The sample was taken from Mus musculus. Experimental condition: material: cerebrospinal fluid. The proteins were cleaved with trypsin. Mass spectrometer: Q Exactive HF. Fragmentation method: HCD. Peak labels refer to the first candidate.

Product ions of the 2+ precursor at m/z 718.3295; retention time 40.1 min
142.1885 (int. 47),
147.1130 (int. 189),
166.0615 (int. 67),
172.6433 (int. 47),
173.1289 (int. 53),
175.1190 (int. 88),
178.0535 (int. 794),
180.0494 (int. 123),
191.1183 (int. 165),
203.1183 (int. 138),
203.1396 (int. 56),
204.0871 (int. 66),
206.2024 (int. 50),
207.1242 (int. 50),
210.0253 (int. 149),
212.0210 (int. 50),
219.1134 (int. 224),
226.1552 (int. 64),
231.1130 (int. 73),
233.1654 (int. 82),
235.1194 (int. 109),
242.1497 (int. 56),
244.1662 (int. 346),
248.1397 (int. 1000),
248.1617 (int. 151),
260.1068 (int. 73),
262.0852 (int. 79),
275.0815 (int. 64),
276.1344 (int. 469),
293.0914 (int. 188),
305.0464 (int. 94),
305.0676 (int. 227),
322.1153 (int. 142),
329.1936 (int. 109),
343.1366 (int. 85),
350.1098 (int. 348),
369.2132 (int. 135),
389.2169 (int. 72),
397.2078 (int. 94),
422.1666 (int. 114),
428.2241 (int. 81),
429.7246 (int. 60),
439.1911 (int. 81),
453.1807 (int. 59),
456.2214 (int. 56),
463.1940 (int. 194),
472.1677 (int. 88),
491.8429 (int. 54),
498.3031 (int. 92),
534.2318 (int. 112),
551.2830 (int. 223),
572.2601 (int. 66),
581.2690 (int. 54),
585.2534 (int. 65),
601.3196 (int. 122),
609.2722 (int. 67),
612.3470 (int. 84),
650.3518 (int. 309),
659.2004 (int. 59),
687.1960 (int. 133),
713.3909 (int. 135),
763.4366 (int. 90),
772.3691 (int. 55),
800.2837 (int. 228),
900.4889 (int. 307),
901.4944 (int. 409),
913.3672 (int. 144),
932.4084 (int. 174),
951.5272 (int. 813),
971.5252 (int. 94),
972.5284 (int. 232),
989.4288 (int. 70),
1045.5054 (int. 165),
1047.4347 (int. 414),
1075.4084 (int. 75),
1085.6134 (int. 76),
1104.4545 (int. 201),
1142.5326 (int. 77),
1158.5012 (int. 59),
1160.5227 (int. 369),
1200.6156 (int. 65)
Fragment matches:
- 147.1130: y1 +K
- 248.1617: y2 +T
- 498.3031: y4 +HI
- 612.3470: y5 +N
- 932.4084: y7 +C(cam)C(cam)
- 1047.4347: y8 +D
- 1160.5227: y9 +I
- 276.1344: b2 +(cam)-AF
- 389.2169: b3 +I
- 1075.4084: b8
- 248.1397: a2
What it could be:
1. (cam)-AFIDC(cam)C(cam)NHITK (prob. 60%)
2. another sequence or form (prob. 40%)
Precursor neutral mass: 1434.644 Da